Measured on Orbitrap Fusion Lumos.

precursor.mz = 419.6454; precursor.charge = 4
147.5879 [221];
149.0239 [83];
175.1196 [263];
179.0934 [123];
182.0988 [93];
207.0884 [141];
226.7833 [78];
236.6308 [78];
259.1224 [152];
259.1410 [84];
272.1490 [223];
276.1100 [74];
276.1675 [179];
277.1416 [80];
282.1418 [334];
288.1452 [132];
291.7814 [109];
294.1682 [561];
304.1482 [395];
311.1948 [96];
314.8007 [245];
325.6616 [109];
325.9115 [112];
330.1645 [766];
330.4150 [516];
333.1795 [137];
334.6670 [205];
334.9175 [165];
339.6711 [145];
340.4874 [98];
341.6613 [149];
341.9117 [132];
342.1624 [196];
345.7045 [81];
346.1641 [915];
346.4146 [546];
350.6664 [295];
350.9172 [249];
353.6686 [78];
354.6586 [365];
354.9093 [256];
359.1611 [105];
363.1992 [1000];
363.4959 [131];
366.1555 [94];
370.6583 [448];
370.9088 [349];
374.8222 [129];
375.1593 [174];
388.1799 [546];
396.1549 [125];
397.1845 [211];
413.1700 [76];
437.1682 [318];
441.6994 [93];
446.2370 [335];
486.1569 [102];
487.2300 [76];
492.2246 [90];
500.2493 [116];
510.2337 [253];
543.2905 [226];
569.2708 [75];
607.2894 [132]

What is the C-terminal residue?
Arginine, written R.

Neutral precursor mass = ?
It is 1674.552 Da, since (m/z − 1.00728) × 4 gives that value.

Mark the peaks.
175.1196 y_1 +R; 276.1675 y_2 +T; 363.1992 y_3 +S; 510.2337 y_4 +M[Oxidation]; 607.2894 y_5 +P; 304.1482 y_5(2+); 294.1682 b_2 +RH; 147.5879 b_2(2+); 259.1410 y_2-17; 446.2370 y_4-64; 492.2246 y_4-18; 543.2905 y_5-64; 272.1490 y_5-64(2+); 277.1416 b_2-17; 500.2493 b_4-98; 486.1569 b_7-98(2+)

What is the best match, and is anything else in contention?
RHS[Phospho]HS[Phospho]HS[Phospho]PM[Oxidation]STR 0.99

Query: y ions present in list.
y1, y2, y3, y4 and y5.

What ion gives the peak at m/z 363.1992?
m/z 363.1992 corresponds to y_3, i.e. the last 3 residues (STR), charge 1+.